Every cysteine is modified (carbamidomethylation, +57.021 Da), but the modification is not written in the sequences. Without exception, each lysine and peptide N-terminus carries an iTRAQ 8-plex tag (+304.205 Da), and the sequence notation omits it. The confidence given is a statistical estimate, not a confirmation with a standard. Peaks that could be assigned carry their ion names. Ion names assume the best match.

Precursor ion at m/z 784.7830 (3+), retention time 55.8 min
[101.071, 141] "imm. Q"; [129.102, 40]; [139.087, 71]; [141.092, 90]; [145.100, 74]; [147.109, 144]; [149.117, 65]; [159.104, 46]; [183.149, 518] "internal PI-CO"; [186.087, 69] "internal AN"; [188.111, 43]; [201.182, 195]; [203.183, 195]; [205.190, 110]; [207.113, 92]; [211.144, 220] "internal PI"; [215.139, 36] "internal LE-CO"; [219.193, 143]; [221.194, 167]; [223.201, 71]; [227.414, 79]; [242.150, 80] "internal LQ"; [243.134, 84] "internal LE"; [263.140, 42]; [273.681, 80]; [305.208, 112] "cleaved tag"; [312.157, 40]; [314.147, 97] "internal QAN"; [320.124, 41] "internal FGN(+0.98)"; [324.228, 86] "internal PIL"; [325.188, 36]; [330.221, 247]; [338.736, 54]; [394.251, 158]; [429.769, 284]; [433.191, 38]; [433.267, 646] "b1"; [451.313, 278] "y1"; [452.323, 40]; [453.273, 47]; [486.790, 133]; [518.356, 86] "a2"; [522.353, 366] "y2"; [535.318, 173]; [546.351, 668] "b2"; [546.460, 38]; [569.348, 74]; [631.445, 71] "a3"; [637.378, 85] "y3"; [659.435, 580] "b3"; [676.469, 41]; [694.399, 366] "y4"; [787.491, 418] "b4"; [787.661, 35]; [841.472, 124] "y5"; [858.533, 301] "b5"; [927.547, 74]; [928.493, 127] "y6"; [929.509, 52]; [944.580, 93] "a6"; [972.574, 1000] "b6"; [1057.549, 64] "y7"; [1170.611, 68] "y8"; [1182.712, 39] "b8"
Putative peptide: QLLQANPILESFGN(+0.98)AK
Certainty: almost certain, 99%
Molecular formula: C92[13C]14H174N26[15N]2O31; Theoretical neutral mass: 2351.3310 Da; Precursor error: -1.6 ppm; Explained intensity: 67%; Bond coverage: 14 of 15; Measured neutral mass: 2351.327 Da

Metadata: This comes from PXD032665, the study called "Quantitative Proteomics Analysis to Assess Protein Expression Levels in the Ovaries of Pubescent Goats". Sample species: Capra hircus. The study compares ovarian protein abundance between prepubertal and pubertal goats of an indigenous breed to find proteins linked to puberty onset. Left ovaries from three prepubertal and three pubertal goats were labelled with iTRAQ, pooled and analysed together by LC-MS/MS. Conditions of this sample: strain: Anhui white goat; material: ovary; itraq mix: prepubertal and pubertal ovaries. Digestion of the proteins employed trypsin. For these measurements the instrument was Q Exactive HF.